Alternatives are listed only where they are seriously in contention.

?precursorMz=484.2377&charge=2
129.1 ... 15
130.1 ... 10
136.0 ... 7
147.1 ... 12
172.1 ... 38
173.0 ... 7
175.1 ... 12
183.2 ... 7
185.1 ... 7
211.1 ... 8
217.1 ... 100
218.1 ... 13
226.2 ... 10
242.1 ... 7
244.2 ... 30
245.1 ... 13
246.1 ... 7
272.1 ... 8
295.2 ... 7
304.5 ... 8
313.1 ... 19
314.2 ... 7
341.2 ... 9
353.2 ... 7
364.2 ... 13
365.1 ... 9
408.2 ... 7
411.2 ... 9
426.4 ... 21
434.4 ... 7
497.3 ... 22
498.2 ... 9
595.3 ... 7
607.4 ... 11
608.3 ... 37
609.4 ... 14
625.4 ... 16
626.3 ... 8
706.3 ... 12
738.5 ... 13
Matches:
  MLQALS[+79.9663]PK (prob. 60%)
  MLQAIS[+79.9663]PK (prob. 35%)
Mass alone cannot separate the I and L versions.
Observed mass: 966.461 Da
Labelled peaks, taking the likeliest candidate: 217.1 = a2; 244.2 = y2; 497.3 = y5-H3PO4; 426.4 = y4-H3PO4 or b4-H2O; 313.1 = y3-H3PO4; 625.4 = y6-H3PO4; 129.1 = y1-H2O; 738.5 = y7-H3PO4; 147.1 = y1; 706.3 = b6-H2O or y6-NH3; 226.2 = y2-H2O; 411.2 = y3; 498.2 = y5-H3PO4 iso1; 595.3 = y5; 353.2 = y6-H2O^2

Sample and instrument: In terms of species, the sample is from Mus musculus. Acquired on Orbitrap Fusion Lumos. Expect fragment mass errors of up to 0.5 m/z.